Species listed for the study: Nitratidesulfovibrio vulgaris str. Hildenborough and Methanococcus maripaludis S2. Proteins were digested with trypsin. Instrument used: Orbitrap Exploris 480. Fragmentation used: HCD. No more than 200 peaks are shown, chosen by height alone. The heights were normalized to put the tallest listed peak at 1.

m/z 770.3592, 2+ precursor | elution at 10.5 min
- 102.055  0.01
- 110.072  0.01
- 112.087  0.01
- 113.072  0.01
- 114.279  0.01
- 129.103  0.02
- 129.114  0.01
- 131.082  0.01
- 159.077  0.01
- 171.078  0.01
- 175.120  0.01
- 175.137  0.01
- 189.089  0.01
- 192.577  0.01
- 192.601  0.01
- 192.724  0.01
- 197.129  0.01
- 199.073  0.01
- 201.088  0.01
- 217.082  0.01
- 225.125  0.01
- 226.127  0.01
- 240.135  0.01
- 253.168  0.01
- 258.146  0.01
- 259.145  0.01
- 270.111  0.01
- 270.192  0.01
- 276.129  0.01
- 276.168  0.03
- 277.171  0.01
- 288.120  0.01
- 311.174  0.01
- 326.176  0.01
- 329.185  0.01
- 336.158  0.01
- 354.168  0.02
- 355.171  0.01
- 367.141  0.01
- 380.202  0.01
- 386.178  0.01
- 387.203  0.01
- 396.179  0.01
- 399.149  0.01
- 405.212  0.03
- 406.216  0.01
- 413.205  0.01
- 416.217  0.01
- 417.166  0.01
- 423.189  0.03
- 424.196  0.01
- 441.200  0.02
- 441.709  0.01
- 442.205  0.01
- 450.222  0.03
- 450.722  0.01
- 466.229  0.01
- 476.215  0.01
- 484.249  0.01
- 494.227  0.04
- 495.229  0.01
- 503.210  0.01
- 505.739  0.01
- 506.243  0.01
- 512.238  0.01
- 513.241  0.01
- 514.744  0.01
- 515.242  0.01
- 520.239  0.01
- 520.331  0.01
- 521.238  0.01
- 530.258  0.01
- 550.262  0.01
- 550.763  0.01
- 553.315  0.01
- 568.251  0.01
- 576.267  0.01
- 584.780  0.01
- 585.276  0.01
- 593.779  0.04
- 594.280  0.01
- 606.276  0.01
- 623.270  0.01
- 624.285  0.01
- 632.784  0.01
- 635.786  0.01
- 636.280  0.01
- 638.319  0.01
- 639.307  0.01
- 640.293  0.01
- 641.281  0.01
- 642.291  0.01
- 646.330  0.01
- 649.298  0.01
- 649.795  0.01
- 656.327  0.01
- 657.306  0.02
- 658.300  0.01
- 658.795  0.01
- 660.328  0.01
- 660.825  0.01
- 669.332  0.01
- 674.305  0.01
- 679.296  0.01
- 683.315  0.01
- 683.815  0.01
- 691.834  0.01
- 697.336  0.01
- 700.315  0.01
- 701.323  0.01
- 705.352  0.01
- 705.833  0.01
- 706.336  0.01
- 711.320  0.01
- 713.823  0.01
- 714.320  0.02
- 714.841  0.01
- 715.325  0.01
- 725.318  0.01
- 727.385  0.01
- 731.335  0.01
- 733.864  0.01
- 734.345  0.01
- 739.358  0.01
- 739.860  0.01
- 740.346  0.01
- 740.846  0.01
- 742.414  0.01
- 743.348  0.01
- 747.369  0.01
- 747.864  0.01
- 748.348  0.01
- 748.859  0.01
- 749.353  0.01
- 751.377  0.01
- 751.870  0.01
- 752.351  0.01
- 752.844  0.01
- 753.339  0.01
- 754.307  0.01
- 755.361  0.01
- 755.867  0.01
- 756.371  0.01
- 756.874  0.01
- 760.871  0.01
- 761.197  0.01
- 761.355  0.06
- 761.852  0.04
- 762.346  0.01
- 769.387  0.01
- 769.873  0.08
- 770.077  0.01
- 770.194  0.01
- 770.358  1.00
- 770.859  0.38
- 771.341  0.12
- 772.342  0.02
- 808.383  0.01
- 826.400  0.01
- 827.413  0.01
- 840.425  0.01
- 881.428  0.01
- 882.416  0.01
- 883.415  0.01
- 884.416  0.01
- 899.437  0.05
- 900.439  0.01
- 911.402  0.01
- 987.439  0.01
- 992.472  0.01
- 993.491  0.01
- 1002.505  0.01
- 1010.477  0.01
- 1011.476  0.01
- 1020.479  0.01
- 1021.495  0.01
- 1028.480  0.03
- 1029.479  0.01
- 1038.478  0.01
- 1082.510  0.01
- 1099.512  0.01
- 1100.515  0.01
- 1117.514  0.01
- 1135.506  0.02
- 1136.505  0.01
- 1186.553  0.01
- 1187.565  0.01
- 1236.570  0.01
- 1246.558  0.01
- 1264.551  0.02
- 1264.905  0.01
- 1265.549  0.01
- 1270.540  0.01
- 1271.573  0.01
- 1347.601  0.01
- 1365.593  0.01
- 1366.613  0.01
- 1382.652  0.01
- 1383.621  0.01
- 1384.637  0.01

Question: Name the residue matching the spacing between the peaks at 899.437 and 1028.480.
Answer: The residue matching the gap of 129.043 is glutamate (E), residue mass 129.043.

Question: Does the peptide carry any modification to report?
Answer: Yes, the peptide carries cyclisation to pyroglutamate on the N-terminus.

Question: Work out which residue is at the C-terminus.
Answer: Residue: arginine (R).

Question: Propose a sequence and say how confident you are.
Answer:
1) [Gln->pyro-Glu]-QLESAEKGGHDETR, 0.99

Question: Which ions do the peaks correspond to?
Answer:
ion	m/z
y1+	175.120
y2+	276.168
y3+	405.212
y4+	520.239
y6+	714.320
y7++	386.178
y8+	899.437
y8++	450.222
y9+	1028.480
y9++	514.744
y10+	1099.512
y10++	550.262
y11+	1186.553
y11++	593.779
y12++	658.300
y13++	714.841
b2+	225.125
b3+	354.168
b4+	441.200
b5+	512.238
b6+	641.281
b8+	826.400
b9+	883.415
b10+	1020.479
b11+	1135.506
b11++	568.251
b12+	1264.551
b12++	632.784
b13+	1365.593
y3-H2O+	387.203
y4-NH3+	503.210
y8-H2O+	881.428
y8-NH3+	882.416
y8-NH3++	441.709
y9-H2O+	1010.477
y9-H2O++	505.739
y12-H2O++	649.298
y13-H2O++	705.833
b3-H2O+	336.158
b4-H2O+	423.189
b5-H2O+	494.227
b6-H2O+	623.270
b7-NH3+	752.351
b8-H2O+	808.383
a2+	197.129
a3+	326.176
a4+	413.205
precursor-H2O++	761.355
precursor++	770.358
internal-SA-CO	131.082
internal-SA	159.077
internal-ES-CO	189.089
internal-ES-H2O	199.073
internal-AE	201.088
internal-ES	217.082
internal-EK-H2O	240.135
internal-EK	258.146
internal-ESA-H2O	270.111
internal-ESA	288.120
internal-AEK-H2O	311.174
internal-AEK	329.185
internal-GGHD	367.141
internal-SAEK	416.217
internal-ESAE	417.166
Imm-E	102.055
Imm-H	110.072
Imm-R-NH3	112.087
Imm-R	129.114
b2+ isotope	226.127
y2+ isotope	277.171
b3+ isotope	355.171
y3+ isotope	406.216
b4-H2O+ isotope	424.196
b4+ isotope	442.205
y8++ isotope	450.722
b5-H2O+ isotope	495.229
y9-H2O++ isotope	506.243
b5+ isotope	513.241
y9++ isotope	515.242
y4+ isotope	521.238
y10++ isotope	550.763
y11++ isotope	594.280
y12-H2O++ isotope	649.795
y13-H2O++ isotope	706.336
y6+ isotope	715.325
precursor-H2O++ isotope	761.852
precursor++ isotope	770.859
b9+ isotope	884.416
y8+ isotope	900.439
y9-H2O+ isotope	1011.476
y9+ isotope	1029.479
y10+ isotope	1100.515
b11+ isotope	1136.505
y11+ isotope	1187.565
b12+ isotope	1265.549

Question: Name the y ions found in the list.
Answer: y1, y2, y3, y4, y6, y7, y8, y9, y10, y11, y12 and y13.

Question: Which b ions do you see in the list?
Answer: b2, b3, b4, b5, b6, b8, b9, b10, b11, b12 and b13.

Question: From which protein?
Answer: Chaperone protein ClpB (clpB, Q72AW6, Nitratidesulfovibrio vulgaris), residues 517 to 530.